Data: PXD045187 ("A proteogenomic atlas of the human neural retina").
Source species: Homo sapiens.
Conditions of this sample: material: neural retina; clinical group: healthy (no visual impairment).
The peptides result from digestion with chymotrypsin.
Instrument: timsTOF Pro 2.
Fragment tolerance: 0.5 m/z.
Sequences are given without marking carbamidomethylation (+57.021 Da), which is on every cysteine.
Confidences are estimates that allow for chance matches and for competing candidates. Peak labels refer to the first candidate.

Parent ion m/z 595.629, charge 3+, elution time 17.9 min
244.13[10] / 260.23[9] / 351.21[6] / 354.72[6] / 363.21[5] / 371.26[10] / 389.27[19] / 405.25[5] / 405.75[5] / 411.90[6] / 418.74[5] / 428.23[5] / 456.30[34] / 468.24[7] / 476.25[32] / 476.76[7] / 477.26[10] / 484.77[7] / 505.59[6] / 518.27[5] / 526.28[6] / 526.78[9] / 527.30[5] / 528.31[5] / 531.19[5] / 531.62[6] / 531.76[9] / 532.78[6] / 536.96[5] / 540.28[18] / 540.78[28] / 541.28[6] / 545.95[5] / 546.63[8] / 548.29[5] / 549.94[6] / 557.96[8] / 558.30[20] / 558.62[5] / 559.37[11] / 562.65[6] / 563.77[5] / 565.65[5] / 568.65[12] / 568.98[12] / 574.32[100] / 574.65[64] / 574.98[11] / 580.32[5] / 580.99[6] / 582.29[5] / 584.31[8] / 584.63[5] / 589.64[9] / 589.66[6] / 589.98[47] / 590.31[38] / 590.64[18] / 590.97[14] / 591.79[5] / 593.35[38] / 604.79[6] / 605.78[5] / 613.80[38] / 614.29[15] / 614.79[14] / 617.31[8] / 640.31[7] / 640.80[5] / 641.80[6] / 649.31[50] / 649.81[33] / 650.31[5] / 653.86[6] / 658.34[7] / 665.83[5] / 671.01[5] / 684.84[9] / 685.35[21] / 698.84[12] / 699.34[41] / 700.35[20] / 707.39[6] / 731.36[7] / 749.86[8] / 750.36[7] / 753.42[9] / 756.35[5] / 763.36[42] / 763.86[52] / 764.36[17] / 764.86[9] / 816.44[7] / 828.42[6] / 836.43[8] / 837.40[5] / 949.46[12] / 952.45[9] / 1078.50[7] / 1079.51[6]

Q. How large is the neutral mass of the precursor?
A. With 1.00728 as the proton mass, (m/z − 1.00728) × 3 = 1783.865 Da.

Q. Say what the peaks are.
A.
ion	m/z
b10^2+	649.31
p-18^3+	589.98
b12^2+	763.36
b9^2+	613.80
b4	593.35
b3	456.30
b7^2+	476.25
y3	389.27
b11^2+	698.84
y8	949.46
y3-18	371.26
y2	260.23
b6	836.43
y9	1078.50
b5	707.39
b6 13C	837.40

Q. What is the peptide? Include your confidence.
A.
1) RWLHNEDQM[Oxidation]AVEKL, probability 99%

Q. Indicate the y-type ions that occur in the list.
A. y2, y3, y8 and y9.

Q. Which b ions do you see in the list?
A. b3, b4, b5, b6, b7, b9, b10, b11 and b12.

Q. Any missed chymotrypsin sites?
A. 2 missed, following W2 and L3.